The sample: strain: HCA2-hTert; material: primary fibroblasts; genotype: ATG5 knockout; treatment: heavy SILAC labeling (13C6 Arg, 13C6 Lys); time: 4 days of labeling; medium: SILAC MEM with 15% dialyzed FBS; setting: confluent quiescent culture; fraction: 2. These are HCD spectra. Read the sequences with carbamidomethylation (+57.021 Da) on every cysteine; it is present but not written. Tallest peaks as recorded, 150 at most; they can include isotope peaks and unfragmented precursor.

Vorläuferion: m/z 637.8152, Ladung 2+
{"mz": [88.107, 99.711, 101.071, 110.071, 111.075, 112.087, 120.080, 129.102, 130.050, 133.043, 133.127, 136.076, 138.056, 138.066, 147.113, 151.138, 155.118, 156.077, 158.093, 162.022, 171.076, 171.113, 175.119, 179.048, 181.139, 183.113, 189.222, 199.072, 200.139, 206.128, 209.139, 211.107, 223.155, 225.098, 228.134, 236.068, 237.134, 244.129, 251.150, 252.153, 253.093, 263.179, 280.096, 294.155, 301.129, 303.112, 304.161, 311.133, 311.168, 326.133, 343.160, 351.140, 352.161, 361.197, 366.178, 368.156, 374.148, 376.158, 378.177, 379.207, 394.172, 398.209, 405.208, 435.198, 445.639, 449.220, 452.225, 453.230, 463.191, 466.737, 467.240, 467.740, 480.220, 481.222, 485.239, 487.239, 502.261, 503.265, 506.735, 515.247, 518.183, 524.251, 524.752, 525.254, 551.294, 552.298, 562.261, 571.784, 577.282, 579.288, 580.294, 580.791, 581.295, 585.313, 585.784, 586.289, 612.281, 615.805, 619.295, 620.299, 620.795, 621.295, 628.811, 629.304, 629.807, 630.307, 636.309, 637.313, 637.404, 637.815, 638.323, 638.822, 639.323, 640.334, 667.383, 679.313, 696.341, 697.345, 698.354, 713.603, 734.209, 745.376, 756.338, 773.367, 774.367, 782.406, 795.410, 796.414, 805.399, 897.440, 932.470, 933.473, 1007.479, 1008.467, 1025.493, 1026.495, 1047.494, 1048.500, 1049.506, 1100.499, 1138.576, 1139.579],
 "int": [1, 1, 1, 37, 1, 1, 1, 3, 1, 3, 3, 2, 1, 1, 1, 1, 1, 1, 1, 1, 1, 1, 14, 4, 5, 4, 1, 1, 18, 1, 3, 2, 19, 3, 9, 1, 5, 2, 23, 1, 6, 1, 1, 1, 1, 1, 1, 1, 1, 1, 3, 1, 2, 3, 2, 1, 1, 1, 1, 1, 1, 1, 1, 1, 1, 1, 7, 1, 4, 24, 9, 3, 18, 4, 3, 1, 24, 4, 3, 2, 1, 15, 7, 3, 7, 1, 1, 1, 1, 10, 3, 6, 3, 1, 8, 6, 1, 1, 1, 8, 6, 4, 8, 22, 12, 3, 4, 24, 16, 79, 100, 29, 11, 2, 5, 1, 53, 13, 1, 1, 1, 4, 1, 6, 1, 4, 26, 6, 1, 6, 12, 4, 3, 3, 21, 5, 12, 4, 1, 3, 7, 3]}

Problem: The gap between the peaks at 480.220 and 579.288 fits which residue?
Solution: The spacing comes out at 99.068. That corresponds to valine (V), residue mass 99.068.

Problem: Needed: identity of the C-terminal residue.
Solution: Arginine (R).

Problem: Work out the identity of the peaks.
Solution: y1 +R 175.119, y2 +E 304.161, y3 +T 405.208, y4 +P 502.261, y6 +GH 696.341, y7 +V 795.410, y7++ 398.209, y8 +H 932.470, y8++ 466.737, y9 +D 1047.494, y9++ 524.251, y10++ +L 580.791, b2 +NL 228.134, b3 +D 343.160, b4 +H 480.220, b5 +V 579.288, b7 +GH 773.367, y1-NH3 158.093, y4-NH3 485.239, y6-NH3 679.313, y9-H2O++ 515.247, y10-H2O++ 571.784, b2-NH3 211.107, b3-NH3 326.133, b4-NH3 463.191, b5-NH3 562.261, b7-NH3 756.338, a2 200.139, a4 452.225, a5 551.294, a7 745.376, p-H2O++ 628.811, p-NH3++ 629.304, p++ 637.815, internal-HV-CO 209.139, internal-DH-CO 225.098, internal-HV 237.134, internal-DH 253.093, internal-HVG 294.155, internal-DHV 352.161, internal-LDH 366.178, immonium H 110.071, immonium R-NH3 112.087, immonium H M+1 111.075, a4 M+1 453.230, y8++ M+1 467.240, y8++ M+2 467.740, b4 M+1 481.222, y4 M+1 503.265, y9++ M+1 524.752, y9++ M+2 525.254, a5 M+1 552.298, b5 M+1 580.294, y10++ M+1 581.295, p-NH3++ M+1 629.807, p-NH3++ M+2 630.307, p++ M+1 638.323, p++ M+2 638.822, p++ M+3 639.323, y6 M+1 697.345, y6 M+2 698.354, b7 M+1 774.367, y7 M+1 796.414, y8 M+1 933.473, y9 M+1 1048.500, y9 M+2 1049.506

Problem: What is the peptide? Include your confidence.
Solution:
1. NLDHVGHPTER: 0.99

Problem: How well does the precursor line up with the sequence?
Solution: Theoretical m/z 637.8154; mass error -0.4 ppm.

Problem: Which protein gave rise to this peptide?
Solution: NADH-cytochrome b5 reductase 3 (CYB5R3, P00387), residues 287 to 297.

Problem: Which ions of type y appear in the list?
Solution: y1, y2, y3, y4, y6, y7, y8, y9 and y10.